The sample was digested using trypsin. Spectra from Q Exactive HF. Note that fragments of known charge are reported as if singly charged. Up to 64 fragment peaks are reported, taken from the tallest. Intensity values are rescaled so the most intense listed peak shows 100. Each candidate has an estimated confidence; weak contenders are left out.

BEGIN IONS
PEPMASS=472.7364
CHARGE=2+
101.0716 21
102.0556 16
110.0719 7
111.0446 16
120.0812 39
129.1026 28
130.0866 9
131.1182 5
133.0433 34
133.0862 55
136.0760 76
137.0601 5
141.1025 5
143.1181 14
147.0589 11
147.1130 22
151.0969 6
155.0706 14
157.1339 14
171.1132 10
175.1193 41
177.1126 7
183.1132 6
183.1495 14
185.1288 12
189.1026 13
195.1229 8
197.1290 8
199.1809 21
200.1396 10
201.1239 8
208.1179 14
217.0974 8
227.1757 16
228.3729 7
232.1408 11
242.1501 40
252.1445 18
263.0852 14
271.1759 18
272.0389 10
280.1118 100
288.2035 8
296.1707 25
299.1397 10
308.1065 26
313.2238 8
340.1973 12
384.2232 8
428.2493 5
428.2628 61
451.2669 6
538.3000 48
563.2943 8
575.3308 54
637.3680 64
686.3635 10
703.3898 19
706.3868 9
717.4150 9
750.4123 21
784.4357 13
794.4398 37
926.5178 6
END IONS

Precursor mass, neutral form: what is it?
In daltons, 943.458, from (m/z − 1.00728) × 2.

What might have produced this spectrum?
C(cam)FVSYIR
Posterior probability: 99%
Next best: none close

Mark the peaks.
175.1193 [y1], 288.2035 [y2], 451.2669 [y3], 538.3000 [y4], 637.3680 [y5], 784.4357 [y6], 308.1065 [b2], 271.1759 [y2-NH3], 133.0433 [a1], 280.1118 [a2], 120.0812 [F immonium], 136.0760 [Y immonium]

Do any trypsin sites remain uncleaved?
Zero.

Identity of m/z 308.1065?
It is b2 at m/z 308.1065: the first 2 residues (CF), charge 1+.

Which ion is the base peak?
Peak m/z 280.1118 -> a2: the first 2 residues (CF), charge 1+, minus CO.

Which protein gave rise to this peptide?
Probable ATP-dependent RNA helicase DDX10 (Ddx10, Q80Y44), residues 472 to 478.